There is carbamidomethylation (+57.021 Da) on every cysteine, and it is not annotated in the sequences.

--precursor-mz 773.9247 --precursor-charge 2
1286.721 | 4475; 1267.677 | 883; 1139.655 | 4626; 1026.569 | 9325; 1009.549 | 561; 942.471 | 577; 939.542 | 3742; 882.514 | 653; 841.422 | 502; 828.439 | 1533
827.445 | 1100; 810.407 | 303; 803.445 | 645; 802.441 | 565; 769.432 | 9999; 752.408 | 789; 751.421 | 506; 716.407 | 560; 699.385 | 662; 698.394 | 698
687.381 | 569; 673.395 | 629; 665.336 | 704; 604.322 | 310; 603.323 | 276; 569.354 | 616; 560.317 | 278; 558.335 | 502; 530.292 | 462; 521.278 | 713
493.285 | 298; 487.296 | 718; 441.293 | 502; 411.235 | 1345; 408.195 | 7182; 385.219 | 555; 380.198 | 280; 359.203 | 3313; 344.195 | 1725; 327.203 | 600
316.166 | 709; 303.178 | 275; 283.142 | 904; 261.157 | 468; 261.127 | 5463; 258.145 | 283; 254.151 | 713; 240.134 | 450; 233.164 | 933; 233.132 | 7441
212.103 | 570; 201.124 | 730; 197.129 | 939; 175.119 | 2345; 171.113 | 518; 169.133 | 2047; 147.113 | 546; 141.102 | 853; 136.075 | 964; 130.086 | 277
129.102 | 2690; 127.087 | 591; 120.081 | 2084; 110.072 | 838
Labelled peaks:
* 175.119 = y(1) +R
* 359.203 = y(3) +PS
* 487.296 = y(4) +K
* 558.335 = y(5) +A
* 769.432 = y(7) +PN
* 385.219 = y(7)(2+)
* 882.514 = y(8) +I
* 939.542 = y(9) +G
* 1026.569 = y(10) +S
* 1139.655 = y(11) +I
* 1286.721 = y(12) +F
* 261.127 = b(2) +M(+15.99)I
* 408.195 = b(3) +F
* 521.278 = b(4) +I
* 665.336 = b(6) +SG
* 751.421 = y(7)-H2O
* 752.408 = y(7)-NH3
* 1009.549 = y(10)-NH3
* 197.129 = b(2)-CH4SO
* 344.195 = b(3)-CH4SO
* 1267.677 = b(12)-H2O
* 233.132 = a(2)
* 380.198 = a(3)
* 493.285 = a(4)
* 171.113 = internal-GI
* 201.124 = internal-IS
* 212.103 = internal-PN
* 233.164 = internal-IF-CO
* 240.134 = internal-ISG-H2O
* 258.145 = internal-ISG
* 261.157 = internal-IF
* 283.142 = internal-PNA
* 411.235 = internal-PNAK
* 120.081 = F immonium
Best hit: M(+15.99)IFISGIPNAKPSR
Assignment confidence: secure
Molecular formula: C69H115N19O19S
Theoretical neutral mass: 1545.8337 Da
Precursor error: +0.7 ppm
Matched intensity: 78%
Cleavages seen: 10 of 13
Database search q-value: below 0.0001

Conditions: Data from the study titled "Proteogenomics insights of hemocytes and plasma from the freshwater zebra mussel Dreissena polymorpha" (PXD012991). The origin of the sample is Dreissena polymorpha. For digestion, trypsin was used. MS/MS acquired on Q Exactive.